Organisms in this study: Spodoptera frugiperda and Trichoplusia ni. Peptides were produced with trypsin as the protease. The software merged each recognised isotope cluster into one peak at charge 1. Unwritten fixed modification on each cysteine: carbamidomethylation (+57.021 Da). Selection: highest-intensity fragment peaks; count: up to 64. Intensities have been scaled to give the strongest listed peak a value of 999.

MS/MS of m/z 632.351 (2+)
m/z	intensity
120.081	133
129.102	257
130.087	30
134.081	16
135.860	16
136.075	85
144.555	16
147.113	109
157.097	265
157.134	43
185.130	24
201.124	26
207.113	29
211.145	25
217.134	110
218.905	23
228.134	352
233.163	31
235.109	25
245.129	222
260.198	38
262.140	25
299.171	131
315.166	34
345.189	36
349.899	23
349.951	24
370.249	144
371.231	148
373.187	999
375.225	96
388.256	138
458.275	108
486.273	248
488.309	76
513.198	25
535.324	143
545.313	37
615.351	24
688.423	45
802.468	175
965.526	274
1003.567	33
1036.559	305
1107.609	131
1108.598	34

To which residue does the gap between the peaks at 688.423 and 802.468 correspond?
The interval measures 114.045 and matches asparagine (N), residue mass 114.043.

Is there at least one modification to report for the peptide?
Reportable modification: yes; carbamylation on the N-terminus.

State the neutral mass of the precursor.
Result 1262.687 Da; calc: (m/z − 1.00728) × 2.

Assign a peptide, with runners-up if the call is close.
[+43.0058]-LAAYNSIILDK - highly likely

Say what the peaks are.
147.113 y1; 262.140 y2; 375.225 y3; 488.309 y4; 688.423 y6; 802.468 y7; 965.526 y8; 1036.559 y9; 1107.609 y10; 157.097 b1; 228.134 b2; 299.171 b3; 130.087 y1-NH3; 129.102 a1; 201.124 int(SI); 207.113 int(AY-CO); 235.109 int(AY); 315.166 int(NSI); 136.075 imm. Y